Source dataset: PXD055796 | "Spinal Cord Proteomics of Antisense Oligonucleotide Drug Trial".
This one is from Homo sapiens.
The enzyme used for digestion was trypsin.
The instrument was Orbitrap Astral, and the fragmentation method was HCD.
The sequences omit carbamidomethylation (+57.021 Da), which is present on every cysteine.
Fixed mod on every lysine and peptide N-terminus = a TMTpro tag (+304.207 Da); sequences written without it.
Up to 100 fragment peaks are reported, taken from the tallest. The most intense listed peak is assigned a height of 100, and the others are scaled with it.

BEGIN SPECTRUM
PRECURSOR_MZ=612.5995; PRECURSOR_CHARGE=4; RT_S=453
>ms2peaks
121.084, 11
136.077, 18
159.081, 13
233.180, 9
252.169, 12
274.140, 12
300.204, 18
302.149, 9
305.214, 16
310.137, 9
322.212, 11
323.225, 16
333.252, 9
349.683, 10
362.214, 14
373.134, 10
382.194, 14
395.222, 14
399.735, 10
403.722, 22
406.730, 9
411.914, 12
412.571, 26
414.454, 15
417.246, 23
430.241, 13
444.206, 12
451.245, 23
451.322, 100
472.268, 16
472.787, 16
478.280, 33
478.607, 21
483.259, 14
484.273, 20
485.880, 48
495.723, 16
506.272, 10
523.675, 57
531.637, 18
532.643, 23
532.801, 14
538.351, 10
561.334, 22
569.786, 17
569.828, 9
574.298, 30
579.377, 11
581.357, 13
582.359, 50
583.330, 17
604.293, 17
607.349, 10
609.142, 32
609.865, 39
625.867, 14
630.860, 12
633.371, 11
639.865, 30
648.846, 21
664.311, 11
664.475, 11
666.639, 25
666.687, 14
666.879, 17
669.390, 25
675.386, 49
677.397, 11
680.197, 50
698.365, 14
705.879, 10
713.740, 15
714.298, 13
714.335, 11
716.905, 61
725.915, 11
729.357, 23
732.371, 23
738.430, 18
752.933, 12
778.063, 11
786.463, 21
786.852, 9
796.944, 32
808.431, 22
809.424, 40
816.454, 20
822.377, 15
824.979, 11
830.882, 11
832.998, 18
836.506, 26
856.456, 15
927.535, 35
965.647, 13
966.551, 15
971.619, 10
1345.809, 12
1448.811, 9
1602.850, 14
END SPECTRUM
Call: CVIHIHTLATAAVSSMK
Confidence in the match: 99%
Modified residues: only the fixed ones
Chemical formula: C95[13C]14H185N25[15N]4O29S2
Bonds covered: 11 of 16
Protein: Gamma-adducin (ADD3, Q9UEY8)
Position in protein: 228-244
Organism: Homo sapiens
Precursor neutral mass: 2446.369 Da
Peak annotations: VSS internal at 274.140, intact tag at 305.214, y1 at 451.322, b10(3+) at 484.273, b12(3+) at 531.637, b6(2+) at 532.801, y2 at 582.359, b7(2+) at 583.330, b8-18(2+) at 630.860, b8(2+) at 639.865, y3 at 669.390, b9(2+) at 675.386, b3 at 677.397, b10-18(2+) at 716.905, b10(2+) at 725.915, b12(2+) at 796.944, b5 at 927.535